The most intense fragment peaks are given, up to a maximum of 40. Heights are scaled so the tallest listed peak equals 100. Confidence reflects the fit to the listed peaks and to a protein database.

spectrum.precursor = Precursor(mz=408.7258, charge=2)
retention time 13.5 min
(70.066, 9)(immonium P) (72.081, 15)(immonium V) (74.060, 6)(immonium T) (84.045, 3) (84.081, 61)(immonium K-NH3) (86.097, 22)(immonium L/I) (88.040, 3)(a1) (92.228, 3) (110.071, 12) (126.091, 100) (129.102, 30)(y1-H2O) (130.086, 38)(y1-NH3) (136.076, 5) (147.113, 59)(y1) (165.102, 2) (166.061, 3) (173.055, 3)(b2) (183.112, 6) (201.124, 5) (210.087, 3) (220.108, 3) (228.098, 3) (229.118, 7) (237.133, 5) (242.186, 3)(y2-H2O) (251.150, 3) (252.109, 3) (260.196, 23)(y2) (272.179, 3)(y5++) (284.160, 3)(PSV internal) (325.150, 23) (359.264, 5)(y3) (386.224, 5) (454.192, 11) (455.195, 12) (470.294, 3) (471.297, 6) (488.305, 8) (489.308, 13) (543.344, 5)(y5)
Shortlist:
#1 DGTPSVIK (very high, 98%)
Molecular formula: C35H61N9O13
Monoisotopic mass: 815.4389 Da
Error: -2.2 ppm
From protein: Hemolectin (Hml, Q9U5D0)
Protein's organism: Drosophila melanogaster
Order taken from the database: D1-G2, P4-S5

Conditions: Sample: Drosophila melanogaster. Sample conditions: material: larval hemolymph; genotype: fat body Mgat2-V5-TurboID (Golgi-targeted); treatment: wing disc ablation. Enzyme: trypsin. Peptides were fragmented with HCD and the spectra were recorded on Q Exactive.